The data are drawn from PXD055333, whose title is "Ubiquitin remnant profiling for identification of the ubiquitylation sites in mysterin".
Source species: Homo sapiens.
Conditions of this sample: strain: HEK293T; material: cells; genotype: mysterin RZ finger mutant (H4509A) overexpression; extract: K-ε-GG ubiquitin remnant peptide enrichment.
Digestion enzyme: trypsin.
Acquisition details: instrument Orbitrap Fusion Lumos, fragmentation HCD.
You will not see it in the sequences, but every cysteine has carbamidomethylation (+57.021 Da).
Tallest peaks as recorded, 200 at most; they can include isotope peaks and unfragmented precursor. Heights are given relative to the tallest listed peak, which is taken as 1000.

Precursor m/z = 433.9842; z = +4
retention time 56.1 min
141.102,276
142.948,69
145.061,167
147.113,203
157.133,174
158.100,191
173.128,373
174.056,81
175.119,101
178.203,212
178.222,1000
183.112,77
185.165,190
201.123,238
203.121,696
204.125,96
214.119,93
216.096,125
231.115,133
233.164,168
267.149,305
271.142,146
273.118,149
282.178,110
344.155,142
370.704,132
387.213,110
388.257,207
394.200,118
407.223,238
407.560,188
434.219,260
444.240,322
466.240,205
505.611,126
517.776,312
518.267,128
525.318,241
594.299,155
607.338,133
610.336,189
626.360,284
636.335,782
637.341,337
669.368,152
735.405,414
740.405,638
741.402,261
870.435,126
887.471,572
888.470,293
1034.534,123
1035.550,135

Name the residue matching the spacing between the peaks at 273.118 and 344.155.
It works out to 71.037, which fits alanine (A) (residue mass 71.037).

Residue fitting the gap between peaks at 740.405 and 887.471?
Taking the difference yields 147.066, in agreement with phenylalanine (F), residue mass 147.068.

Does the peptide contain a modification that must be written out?
Yes, list a diglycine remnant of ubiquitin on K6.

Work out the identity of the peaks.
  147.113 y1 +K
  388.257 y3 +QL
  525.318 y4 +H
  626.360 y5 +T
  740.405 y6 +N
  370.704 y6(2+)
  887.471 y7 +F
  444.240 y7(2+)
  1034.534 y8 +F
  517.776 y8(2+)
  145.061 b2 +GS
  273.118 b3 +Q
  344.155 b4 +A
  870.435 y7-NH3
  741.402 y6 M+1
  888.470 y7 M+1

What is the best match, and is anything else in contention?
GSQALK[GG]FFNTHQLK - very strong

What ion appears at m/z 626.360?
mz=626.360; ion=y5; description=the last 5 residues (THQLK), charge 1+

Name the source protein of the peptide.
E3 ubiquitin-protein ligase TRIP12 (TRIP12, Q14669), residues 1254 to 1267.

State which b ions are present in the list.
b2, b3 and b4.

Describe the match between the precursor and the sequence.
Against the calculated m/z of 433.9837, the error is +1.2 ppm.